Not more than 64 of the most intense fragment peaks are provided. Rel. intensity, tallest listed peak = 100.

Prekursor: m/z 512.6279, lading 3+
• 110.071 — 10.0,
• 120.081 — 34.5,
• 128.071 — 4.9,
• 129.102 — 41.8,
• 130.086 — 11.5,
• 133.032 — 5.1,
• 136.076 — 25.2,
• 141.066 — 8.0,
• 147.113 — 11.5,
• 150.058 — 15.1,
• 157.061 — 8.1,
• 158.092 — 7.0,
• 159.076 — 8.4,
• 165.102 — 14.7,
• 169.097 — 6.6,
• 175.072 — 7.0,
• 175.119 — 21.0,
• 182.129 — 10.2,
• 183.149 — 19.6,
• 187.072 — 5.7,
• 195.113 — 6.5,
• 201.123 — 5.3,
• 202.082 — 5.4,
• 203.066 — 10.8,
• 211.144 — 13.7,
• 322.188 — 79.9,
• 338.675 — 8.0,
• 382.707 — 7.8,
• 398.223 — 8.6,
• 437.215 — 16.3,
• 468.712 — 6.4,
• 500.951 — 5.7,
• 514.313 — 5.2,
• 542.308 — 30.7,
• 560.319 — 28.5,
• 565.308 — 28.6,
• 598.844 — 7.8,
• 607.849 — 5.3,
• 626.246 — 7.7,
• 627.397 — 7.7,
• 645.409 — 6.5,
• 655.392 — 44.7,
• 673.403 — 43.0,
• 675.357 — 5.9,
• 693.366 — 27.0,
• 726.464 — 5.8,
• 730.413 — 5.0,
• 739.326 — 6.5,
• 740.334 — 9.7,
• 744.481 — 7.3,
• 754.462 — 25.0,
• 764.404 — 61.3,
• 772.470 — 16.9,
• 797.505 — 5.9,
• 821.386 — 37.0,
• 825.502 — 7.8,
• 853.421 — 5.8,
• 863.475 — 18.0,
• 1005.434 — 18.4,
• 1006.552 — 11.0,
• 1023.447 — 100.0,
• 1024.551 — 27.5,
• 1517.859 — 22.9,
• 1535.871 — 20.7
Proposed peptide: [Acetyl]-RLTFLVAQKDFR (0.80)
Explained peaks:
• 110.071 — 10.0 none,
• 120.081 — 34.5 imm. F,
• 128.071 — 4.9 none,
• 129.102 — 41.8 none,
• 130.086 — 11.5 none,
• 133.032 — 5.1 none,
• 136.076 — 25.2 none,
• 141.066 — 8.0 none,
• 147.113 — 11.5 none,
• 150.058 — 15.1 none,
• 157.061 — 8.1 none,
• 158.092 — 7.0 y_1-NH3,
• 159.076 — 8.4 none,
• 165.102 — 14.7 none,
• 169.097 — 6.6 none,
• 175.072 — 7.0 none,
• 175.119 — 21.0 y_1,
• 182.129 — 10.2 none,
• 183.149 — 19.6 none,
• 187.072 — 5.7 none,
• 195.113 — 6.5 none,
• 201.123 — 5.3 none,
• 202.082 — 5.4 none,
• 203.066 — 10.8 none,
• 211.144 — 13.7 none,
• 322.188 — 79.9 y_2,
• 338.675 — 8.0 y_5-NH3²⁺,
• 382.707 — 7.8 y_6²⁺,
• 398.223 — 8.6 none,
• 437.215 — 16.3 y_3,
• 468.712 — 6.4 none,
• 500.951 — 5.7 none,
• 514.313 — 5.2 none,
• 542.308 — 30.7 b_4-H2O,
• 560.319 — 28.5 b_4,
• 565.308 — 28.6 y_4,
• 598.844 — 7.8 b_10-H2O²⁺,
• 607.849 — 5.3 b_10²⁺,
• 626.246 — 7.7 none,
• 627.397 — 7.7 none,
• 645.409 — 6.5 a_5,
• 655.392 — 44.7 b_5-H2O,
• 673.403 — 43.0 b_5,
• 675.357 — 5.9 y_5-H2O,
• 693.366 — 27.0 y_5,
• 726.464 — 5.8 none,
• 730.413 — 5.0 none,
• 739.326 — 6.5 none,
• 740.334 — 9.7 none,
• 744.481 — 7.3 a_6,
• 754.462 — 25.0 b_6-H2O,
• 764.404 — 61.3 y_6,
• 772.470 — 16.9 b_6,
• 797.505 — 5.9 none,
• 821.386 — 37.0 none,
• 825.502 — 7.8 b_7-H2O,
• 853.421 — 5.8 none,
• 863.475 — 18.0 y_7,
• 1005.434 — 18.4 none,
• 1006.552 — 11.0 none,
• 1023.447 — 100.0 none,
• 1024.551 — 27.5 none,
• 1517.859 — 22.9 none,
• 1535.871 — 20.7 precursor

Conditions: The sample was obtained from Homo sapiens. Sample conditions: strain: HEK293T; material: cell lysate pulldown; extract: neutravidin affinity pulldown. The protease used was trypsin. Analysis was carried out on Orbitrap Exploris 480. Fragments with a clear isotope pattern were recalculated as singly charged ions.